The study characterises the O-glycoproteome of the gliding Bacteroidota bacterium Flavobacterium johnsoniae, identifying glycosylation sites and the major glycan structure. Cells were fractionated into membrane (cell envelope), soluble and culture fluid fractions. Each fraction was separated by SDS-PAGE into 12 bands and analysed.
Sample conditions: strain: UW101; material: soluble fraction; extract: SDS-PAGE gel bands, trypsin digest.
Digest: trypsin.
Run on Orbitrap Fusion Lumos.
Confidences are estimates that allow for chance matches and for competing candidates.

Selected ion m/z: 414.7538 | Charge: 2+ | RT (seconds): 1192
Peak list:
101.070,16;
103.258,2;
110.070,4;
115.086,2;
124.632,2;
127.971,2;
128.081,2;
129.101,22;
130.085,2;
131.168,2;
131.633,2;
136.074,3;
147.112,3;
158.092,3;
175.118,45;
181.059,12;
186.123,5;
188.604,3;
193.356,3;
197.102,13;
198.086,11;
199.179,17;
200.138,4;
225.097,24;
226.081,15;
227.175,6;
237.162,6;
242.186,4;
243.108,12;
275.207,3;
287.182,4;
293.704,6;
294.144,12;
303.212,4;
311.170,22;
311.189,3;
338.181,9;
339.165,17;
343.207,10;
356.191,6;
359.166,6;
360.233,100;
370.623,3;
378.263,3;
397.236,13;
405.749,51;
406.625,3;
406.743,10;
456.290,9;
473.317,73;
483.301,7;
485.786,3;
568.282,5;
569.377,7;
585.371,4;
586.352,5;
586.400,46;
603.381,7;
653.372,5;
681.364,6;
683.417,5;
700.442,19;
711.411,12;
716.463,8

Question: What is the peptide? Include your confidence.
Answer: QNLLGKR
Posterior probability: 0.85
Other possibilities: QNLIGKR (0.10)
Mass alone cannot separate the I and L versions.

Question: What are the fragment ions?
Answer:
101.070 a1+
158.092 y1-NH3+
175.118 y1+
186.123 int(GK)
199.179 int(LL-CO)
225.097 b2-H2O+
226.081 b2-NH3+
227.175 int(LL)
237.162 y4++
243.108 b2+
293.704 y5++
303.212 y2+
338.181 b3-H2O+
339.165 b3-NH3+
343.207 y3-NH3+
356.191 b3+
360.233 y3+
405.749 parent-H2O++
456.290 y4-NH3+
473.317 y4+
569.377 y5-NH3+
586.400 y5+
683.417 y6-NH3+
700.442 y6+

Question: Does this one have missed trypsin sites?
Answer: After K6; 1 in total.